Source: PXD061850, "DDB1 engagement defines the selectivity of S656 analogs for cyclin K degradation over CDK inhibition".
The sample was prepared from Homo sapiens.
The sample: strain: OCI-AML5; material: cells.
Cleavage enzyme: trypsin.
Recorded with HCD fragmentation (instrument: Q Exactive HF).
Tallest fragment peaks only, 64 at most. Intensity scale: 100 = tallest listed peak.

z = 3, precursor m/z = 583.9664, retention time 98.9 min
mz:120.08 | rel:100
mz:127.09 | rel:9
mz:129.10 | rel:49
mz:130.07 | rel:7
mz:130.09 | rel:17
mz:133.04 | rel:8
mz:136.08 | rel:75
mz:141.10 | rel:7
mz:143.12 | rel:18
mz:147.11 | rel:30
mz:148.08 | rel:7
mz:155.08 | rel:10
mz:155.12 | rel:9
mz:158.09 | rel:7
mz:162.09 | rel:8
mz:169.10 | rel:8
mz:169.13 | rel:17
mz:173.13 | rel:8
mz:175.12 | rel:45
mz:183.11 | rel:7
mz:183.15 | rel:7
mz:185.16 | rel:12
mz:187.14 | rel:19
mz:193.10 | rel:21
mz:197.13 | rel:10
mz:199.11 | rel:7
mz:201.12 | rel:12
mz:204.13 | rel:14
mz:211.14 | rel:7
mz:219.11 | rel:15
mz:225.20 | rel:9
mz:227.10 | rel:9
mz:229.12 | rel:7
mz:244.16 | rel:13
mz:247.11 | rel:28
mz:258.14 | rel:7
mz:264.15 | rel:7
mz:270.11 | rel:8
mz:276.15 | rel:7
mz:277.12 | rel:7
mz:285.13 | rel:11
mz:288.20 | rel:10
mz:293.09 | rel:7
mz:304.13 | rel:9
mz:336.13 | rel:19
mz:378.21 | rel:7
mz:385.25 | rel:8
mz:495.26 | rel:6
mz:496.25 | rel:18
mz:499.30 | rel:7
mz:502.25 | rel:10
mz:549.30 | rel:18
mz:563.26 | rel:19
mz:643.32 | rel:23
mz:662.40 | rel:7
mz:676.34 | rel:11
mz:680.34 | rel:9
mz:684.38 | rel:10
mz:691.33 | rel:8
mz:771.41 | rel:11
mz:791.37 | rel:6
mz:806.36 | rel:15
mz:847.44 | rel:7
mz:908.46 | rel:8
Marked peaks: y1 +K (147.11), y2 +G (204.13), y7 (847.44), b4 (496.25), b5 +F (643.32), y1-H2O (129.10), y1-NH3 (130.09), immonium F (120.08), immonium Y (136.08)
Matches: {"[Delta:H(2)C(2)]-SRPEFM[Oxidation]LPVHFYGK": "35%"}
Precursor neutral mass: 1748.877 Da